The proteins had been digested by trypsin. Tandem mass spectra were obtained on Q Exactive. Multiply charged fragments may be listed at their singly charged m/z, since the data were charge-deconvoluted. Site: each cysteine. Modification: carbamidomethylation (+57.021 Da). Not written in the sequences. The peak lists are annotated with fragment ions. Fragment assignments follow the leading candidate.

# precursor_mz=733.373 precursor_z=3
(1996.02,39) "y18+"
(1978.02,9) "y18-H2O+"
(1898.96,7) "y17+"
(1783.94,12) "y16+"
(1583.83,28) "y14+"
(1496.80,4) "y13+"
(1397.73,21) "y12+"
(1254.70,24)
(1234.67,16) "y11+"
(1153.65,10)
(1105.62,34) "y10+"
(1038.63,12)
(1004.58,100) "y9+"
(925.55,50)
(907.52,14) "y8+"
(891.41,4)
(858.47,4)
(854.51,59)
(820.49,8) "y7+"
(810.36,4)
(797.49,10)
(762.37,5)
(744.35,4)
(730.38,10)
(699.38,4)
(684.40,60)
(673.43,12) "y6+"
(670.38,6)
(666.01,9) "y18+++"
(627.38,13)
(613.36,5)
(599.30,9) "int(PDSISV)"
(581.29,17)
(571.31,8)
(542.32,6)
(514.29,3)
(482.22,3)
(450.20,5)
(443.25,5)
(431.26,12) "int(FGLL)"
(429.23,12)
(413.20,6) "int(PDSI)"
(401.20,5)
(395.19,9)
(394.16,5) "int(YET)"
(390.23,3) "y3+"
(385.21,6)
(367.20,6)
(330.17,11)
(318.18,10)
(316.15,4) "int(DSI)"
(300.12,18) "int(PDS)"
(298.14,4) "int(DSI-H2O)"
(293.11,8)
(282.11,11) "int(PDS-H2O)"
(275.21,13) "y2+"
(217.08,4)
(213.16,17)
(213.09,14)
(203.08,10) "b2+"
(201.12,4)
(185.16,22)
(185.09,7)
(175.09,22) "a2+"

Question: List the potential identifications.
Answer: {"MAPDSISVYETPSFGLLDKK": "99%"}